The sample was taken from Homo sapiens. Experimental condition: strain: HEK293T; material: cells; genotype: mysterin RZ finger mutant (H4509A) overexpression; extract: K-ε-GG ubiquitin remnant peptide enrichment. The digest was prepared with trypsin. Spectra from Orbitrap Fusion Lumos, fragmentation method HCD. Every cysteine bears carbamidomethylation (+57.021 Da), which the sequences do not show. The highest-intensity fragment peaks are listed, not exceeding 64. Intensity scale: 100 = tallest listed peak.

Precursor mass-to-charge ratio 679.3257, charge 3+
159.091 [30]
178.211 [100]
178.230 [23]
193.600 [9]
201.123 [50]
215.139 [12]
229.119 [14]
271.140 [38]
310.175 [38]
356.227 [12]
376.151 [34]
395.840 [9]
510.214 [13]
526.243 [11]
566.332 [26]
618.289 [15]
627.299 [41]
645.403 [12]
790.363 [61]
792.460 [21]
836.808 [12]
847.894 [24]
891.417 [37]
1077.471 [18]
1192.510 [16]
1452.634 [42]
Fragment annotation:
159.091  immonium W
201.123  a2
229.119  b2
310.175  y2
356.227  internal IK[GG]
376.151  internal PYD
526.243  y4
566.332  b4-H2O
618.289  internal K[GG]PYD
627.299  y5
790.363  y6
847.894  y12 2+
891.417  y7
1077.471  y8
1192.510  y9
1452.634  y11
Suggested sequence: EVIK[GG]PYDWTYTTDYK, confident, 99%
Mods: a diglycine remnant of ubiquitin on K4
Theoretical neutral mass: 2034.9575 Da
Cleavages seen: 10 of 14
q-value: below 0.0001
Protein match: TIP41-like protein (TIPRL, O75663)
Organism: Homo sapiens
Precursor neutral mass: 2034.955 Da
Residues whose order the peaks leave open: E1-V2, P5-Y6, T12-D13, Y14-K15